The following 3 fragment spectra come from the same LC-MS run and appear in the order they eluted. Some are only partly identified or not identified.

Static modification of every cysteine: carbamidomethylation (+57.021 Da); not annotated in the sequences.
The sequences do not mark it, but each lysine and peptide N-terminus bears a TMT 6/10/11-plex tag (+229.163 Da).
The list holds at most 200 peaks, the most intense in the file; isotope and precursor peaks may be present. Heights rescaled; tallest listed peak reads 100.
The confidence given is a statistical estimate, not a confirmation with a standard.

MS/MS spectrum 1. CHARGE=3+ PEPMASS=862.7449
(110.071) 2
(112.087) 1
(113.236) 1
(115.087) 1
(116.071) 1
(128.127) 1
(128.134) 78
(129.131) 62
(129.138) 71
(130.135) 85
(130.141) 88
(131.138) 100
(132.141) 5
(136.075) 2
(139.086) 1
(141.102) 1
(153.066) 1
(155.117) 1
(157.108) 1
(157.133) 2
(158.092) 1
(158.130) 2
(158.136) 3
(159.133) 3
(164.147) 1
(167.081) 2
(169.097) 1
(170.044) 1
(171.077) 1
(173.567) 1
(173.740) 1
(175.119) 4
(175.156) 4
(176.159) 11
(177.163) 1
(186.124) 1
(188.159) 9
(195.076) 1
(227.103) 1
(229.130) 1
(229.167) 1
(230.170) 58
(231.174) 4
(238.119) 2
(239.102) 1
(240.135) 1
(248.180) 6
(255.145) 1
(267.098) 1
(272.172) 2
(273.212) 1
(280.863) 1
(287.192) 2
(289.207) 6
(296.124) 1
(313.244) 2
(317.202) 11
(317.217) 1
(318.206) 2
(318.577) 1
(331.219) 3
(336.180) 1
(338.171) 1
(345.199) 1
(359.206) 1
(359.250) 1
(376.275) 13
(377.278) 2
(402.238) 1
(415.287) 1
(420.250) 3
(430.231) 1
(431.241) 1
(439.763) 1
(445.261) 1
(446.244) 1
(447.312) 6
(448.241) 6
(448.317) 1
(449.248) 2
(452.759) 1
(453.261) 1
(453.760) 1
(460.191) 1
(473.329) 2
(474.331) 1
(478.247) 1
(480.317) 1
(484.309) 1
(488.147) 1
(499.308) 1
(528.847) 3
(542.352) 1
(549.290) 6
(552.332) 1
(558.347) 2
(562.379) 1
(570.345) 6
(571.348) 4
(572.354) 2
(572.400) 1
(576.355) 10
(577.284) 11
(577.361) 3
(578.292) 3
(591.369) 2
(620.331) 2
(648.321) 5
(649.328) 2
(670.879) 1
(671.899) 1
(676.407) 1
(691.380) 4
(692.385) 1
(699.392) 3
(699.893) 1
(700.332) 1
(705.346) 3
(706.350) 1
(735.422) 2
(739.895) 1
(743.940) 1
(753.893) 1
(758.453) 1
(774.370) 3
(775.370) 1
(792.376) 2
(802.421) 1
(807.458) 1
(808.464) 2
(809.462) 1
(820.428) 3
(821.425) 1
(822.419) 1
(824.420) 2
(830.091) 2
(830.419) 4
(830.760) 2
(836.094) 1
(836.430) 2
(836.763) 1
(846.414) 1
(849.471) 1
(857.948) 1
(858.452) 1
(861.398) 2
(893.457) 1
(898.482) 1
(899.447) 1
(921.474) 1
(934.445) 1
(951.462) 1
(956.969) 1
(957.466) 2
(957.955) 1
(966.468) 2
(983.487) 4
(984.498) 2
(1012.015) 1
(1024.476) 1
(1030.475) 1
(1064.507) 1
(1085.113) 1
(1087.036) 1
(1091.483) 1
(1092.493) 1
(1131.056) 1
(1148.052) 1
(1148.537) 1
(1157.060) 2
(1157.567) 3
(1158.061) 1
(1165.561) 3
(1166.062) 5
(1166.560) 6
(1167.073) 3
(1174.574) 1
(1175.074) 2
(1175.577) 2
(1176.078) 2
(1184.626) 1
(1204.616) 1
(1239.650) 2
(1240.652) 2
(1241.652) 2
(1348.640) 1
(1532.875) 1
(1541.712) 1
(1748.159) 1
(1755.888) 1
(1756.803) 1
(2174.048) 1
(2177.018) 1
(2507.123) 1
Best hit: SMEAGSS(+79.97)TEGKYEDEAK
Posterior probability: 35%
Other candidates: SMEAGS(+79.97)STEGKYEDEAK [30%]; SMEAGSST(+79.97)EGKYEDEAK [30%]
Protein: Solute carrier family 23 member 2 (SLC23A2, Q9UGH3)
Fragment assignments under the best match:
reporter 128.127
reporter 128.134
reporter 129.131
reporter 129.138
reporter 130.135
reporter 130.141
reporter 131.138
reporter M+1 132.141
imm(Y) 136.075
tag ion 230.170
tag ion M+1 231.174
a1+ 289.207
b1+ 317.202
b1+ M+1 318.206
y1-NH3+ 359.250
y1+ 376.275
y1+ M+1 377.278
a2+ 420.250
b2-H2O+ 430.231
y2+ 447.312
b2+ 448.241
y2+ M+1 448.317
b2+ M+1 449.248
a3+ 549.290
y3-H2O+ 558.347
y3+ 576.355
b3+ 577.284
y3+ M+1 577.361
b3+ M+1 578.292
a4+ 620.331
b4+ 648.321
b4+ M+1 649.328
y7++ 670.879
y4+ 691.380
y4+ M+1 692.385
y8++ 699.392
y8++ M+1 699.893
b5+ 705.346
b5+ M+1 706.350
b6-H2O+ 774.370
b6-H2O+ M+1 775.370
b6+ 792.376
y5-H2O+ 802.421
y5+ 820.428
y5+ M+1 821.425
precursor-H3PO4+++ 830.091
precursor-H3PO4+++ M+1 830.419
precursor-H3PO4+++ M+2 830.760
b13-H3PO4++ 899.447
y6-NH3+ 966.468
y6+ 983.487
y6+ M+1 984.498
b9-H3PO4+ 1091.483
b9-H3PO4+ M+1 1092.493

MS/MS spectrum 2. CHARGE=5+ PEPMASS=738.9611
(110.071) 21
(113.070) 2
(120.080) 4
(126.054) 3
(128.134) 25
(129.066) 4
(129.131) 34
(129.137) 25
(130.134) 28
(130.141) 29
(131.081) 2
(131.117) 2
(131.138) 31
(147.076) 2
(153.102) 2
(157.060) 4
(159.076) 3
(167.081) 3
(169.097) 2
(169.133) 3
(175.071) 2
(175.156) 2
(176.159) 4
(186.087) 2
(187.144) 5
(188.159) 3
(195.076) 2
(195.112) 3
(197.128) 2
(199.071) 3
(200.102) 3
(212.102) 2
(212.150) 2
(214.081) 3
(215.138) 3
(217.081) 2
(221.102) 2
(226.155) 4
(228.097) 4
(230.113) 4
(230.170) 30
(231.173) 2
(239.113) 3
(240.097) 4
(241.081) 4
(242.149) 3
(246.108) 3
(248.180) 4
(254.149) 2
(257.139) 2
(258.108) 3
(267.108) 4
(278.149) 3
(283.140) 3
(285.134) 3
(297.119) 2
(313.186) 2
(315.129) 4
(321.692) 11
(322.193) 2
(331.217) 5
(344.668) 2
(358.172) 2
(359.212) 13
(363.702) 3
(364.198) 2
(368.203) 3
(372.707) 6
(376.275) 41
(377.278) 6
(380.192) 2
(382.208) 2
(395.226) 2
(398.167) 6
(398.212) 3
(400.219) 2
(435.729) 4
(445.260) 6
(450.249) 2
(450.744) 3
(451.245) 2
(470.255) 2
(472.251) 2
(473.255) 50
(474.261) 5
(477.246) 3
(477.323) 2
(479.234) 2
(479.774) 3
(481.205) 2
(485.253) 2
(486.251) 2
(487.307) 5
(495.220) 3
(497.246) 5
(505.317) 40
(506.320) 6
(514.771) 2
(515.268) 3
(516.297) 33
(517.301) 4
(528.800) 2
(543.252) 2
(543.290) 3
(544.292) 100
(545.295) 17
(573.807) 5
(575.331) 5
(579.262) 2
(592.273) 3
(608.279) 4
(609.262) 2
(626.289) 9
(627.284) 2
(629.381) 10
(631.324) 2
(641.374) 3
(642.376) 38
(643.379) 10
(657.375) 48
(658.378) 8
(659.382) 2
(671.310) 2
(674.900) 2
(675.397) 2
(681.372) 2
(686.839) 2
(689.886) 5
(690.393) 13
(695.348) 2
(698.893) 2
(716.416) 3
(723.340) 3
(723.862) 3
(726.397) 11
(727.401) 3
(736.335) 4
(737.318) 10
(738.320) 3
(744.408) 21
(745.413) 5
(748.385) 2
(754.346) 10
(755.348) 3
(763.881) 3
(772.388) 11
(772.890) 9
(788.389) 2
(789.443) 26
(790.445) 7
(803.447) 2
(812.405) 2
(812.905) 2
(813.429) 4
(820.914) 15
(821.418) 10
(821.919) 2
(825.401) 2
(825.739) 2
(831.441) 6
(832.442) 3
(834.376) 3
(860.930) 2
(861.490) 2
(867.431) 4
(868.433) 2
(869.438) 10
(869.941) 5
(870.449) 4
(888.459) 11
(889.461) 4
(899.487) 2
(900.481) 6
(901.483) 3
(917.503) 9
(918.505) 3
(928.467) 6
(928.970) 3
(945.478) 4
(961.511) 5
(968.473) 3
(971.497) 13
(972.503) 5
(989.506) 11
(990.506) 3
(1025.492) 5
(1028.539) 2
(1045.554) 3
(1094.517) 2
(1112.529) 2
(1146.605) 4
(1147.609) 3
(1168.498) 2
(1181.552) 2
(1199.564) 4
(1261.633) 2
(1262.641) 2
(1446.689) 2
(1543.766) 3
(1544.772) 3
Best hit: ENALSSGTLQEEQRT(+79.97)PPPGQDTQQFHEK
Posterior probability: 95%
Theoretical neutral mass: 3689.7728 Da
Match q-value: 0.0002
Protein: A-kinase anchor protein 13 (AKAP13, Q12802)
Stretches of unproven order: L9-T15
Fragment assignments:
imm(H) 110.071
imm(F) 120.080
reporter 128.134
reporter 129.131
reporter 129.137
reporter 130.134
reporter 130.141
internal-GT-CO 131.081
reporter 131.138
internal-SS-CO 147.076
internal-SS-H2O 157.060
internal-GT 159.076
internal-SS 175.071
internal-NA 186.087
internal-TL-CO 187.144
internal-PP 195.112
internal-TL-H2O 197.128
internal-DT-H2O 199.071
internal-TQ-H2O 212.102
internal-TL 215.138
internal-DT 217.081
internal-SGT-H2O 228.097
internal-TQ 230.113
tag ion 230.170
tag ion M+1 231.173
internal-HE-CO 239.113
internal-QE-H2O 240.097
internal-LQ 242.149
internal-SGT 246.108
internal-FH-CO 257.139
internal-QE 258.108
internal-HE 267.108
internal-PGQ 283.140
internal-FH 285.134
y3++ 321.692
y3++ M+1 322.193
a1+ 331.217
internal-TQQ 358.172
b1+ 359.212
y1+ 376.275
y1+ M+1 377.278
internal-PPGQ 380.192
y4++ 395.226
internal-PGQD 398.167
internal-GTLQ 400.219
a2+ 445.260
y5-H2O++ 450.249
y5-NH3++ 450.744
y5-NH3++ M+1 451.245
b2+ 473.255
b2+ M+1 474.261
internal-PPPGQ 477.246
y2-H2O+ 487.307
internal-PPGQD 495.220
y2+ 505.317
y2+ M+1 506.320
y6-NH3++ 514.771
a3+ 516.297
a3+ M+1 517.301
internal-EEQR 543.252
b3+ 544.292
b3+ M+1 545.295
y7++ 573.807
internal-PPPGQD 592.273
a4+ 629.381
y8++ 631.324
y3+ 642.376
y3+ M+1 643.379
b4+ 657.375
b4+ M+1 658.378
b4+ M+2 659.382
y9-NH3++ 686.839
y9++ 695.348
a5+ 716.416
y10++ 723.862
b5-H2O+ 726.397
b5-H2O+ M+1 727.401
b5+ 744.408
b5+ M+1 745.413
y11-NH3++ 763.881
y11++ 772.388
y11++ M+1 772.890
y4+ 789.443
y4+ M+1 790.445
a6+ 803.447
y12-NH3++ 812.405
y12-NH3++ M+1 812.905
b6-H2O+ 813.429
y12++ 820.914
y12++ M+1 821.418
y12++ M+2 821.919
b6+ 831.441
b6+ M+1 832.442
y13-NH3++ 860.930
y13++ 869.438
y13++ M+1 869.941
y13++ M+2 870.449
b7+ 888.459
b7+ M+1 889.461
y5-H2O+ 899.487
y5-NH3+ 900.481
y5-NH3+ M+1 901.483
y5+ 917.503
y5+ M+1 918.505
b15-H3PO4++ 928.467
b15-H3PO4++ M+1 928.970
a8+ 961.511
b8-H2O+ 971.497
b8-H2O+ M+1 972.503
b8+ 989.506
b8+ M+1 990.506
y6-NH3+ 1028.539
y6+ 1045.554
y7+ 1146.605
y7+ M+1 1147.609
y8+ 1261.633
y8+ M+1 1262.641
y11+ 1543.766
y11+ M+1 1544.772

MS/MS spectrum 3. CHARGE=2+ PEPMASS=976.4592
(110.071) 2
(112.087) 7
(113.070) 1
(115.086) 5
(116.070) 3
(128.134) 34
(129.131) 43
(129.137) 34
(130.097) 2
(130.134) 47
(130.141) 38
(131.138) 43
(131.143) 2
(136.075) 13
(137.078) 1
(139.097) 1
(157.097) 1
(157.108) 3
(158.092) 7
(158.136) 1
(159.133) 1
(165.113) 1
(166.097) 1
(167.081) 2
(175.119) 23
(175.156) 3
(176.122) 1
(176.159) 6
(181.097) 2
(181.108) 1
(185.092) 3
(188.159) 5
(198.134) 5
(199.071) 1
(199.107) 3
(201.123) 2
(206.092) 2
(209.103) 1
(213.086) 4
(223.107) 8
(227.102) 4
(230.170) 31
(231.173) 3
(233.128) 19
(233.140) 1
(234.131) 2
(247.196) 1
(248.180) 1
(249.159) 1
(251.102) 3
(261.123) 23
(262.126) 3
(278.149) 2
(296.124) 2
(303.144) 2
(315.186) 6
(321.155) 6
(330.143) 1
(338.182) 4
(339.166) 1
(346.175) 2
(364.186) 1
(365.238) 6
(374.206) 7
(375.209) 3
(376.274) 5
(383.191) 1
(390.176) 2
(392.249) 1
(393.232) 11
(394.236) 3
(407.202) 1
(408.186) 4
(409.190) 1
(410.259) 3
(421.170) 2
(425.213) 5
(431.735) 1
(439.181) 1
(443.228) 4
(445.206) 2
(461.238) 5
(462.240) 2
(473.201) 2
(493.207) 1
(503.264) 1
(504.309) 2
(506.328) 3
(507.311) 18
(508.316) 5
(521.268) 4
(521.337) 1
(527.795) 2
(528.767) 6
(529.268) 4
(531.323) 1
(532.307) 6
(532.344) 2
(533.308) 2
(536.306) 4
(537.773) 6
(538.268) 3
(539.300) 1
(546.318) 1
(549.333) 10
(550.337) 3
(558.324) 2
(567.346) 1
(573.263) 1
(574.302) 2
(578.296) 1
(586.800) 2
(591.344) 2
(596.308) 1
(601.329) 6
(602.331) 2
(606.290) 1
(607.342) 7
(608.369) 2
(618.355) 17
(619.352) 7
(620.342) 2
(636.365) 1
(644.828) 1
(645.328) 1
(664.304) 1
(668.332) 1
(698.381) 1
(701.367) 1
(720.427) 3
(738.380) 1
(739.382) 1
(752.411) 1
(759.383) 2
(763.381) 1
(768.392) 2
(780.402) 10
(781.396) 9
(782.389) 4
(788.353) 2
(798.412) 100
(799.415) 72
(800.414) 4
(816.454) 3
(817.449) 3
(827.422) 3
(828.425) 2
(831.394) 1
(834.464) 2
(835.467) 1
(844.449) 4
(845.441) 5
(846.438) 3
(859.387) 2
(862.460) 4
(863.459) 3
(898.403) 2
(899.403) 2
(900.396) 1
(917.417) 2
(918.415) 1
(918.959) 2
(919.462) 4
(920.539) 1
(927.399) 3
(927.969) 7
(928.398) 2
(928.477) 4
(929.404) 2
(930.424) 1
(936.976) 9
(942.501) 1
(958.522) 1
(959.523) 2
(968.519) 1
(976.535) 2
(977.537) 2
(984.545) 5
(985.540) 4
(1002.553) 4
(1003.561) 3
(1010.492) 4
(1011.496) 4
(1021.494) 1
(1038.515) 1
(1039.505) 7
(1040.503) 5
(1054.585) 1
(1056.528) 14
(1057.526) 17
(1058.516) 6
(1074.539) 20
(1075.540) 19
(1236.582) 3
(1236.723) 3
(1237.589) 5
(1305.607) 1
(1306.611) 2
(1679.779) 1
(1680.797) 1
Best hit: YRS(+79.97)PEPDPYLSYR
Posterior probability: 99%
Theoretical neutral mass: 1950.9080 Da
Protein: Dual specificity protein kinase CLK3 (CLK3, P49761)
Stretches of unproven order: P4-E5, P6-D7, Y9-L10
Fragment assignments:
imm(R-NH3) 112.087
reporter 128.134
reporter 129.131
reporter 129.137
reporter 130.134
reporter 130.141
reporter 131.138
reporter 131.143
imm(Y) 136.075
imm(Y) M+1 137.078
y1-H2O+ 157.108
y1-NH3+ 158.092
y1+ 175.119
y1+ M+1 176.122
internal-PD-CO 185.092
internal-PE-CO 199.107
internal-LS 201.123
internal-PD 213.086
internal-SY-CO 223.107
internal-PE 227.102
tag ion 230.170
tag ion M+1 231.173
internal-PY-CO 233.128
internal-PY-CO M+1 234.131
internal-SY 251.102
internal-PY 261.123
internal-PY M+1 262.126
y2-NH3+ 321.155
y2+ 338.182
internal-YLS-H2O 346.175
internal-YLS 364.186
a1+ 365.238
internal-PYL 374.206
internal-PYL M+1 375.209
b1+ 393.232
b1+ M+1 394.236
y3-H2O+ 407.202
y3-NH3+ 408.186
y3-NH3+ M+1 409.190
y3+ 425.213
internal-PEPD 439.181
internal-PYLS 461.238
internal-PYLS M+1 462.240
internal-PDPY 473.201
y4-NH3+ 521.268
a2+ 521.337
b7-H3PO4++ 528.767
b7-H3PO4++ M+1 529.268
b2-H2O+ 531.323
b2-NH3+ 532.307
b2-NH3+ M+1 533.308
b2+ 549.333
b2+ M+1 550.337
b3-H3PO4+ 618.355
y5+ 701.367
y6-H2O+ 780.402
y6+ 798.412
y6+ M+1 799.415
y6+ M+2 800.414
b5-H3PO4+ 844.449
y8+ 1010.492
y8+ M+1 1011.496
b7-H3PO4+ 1056.528
b7-H3PO4+ M+1 1057.526
y10+ 1236.582
y10+ M+1 1237.589
y11-H3PO4+ 1305.607
y11-H3PO4+ M+1 1306.611

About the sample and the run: Sample species: Homo sapiens. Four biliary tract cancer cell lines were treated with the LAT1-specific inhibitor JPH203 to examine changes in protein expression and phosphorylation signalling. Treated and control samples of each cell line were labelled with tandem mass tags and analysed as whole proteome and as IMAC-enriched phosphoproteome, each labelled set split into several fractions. Sample conditions: strain: KKU-100; material: biliary tract cancer cells; extract: IMAC phosphopeptide enrichment. Cleavage enzyme: trypsin. Acquisition was done on Q Exactive.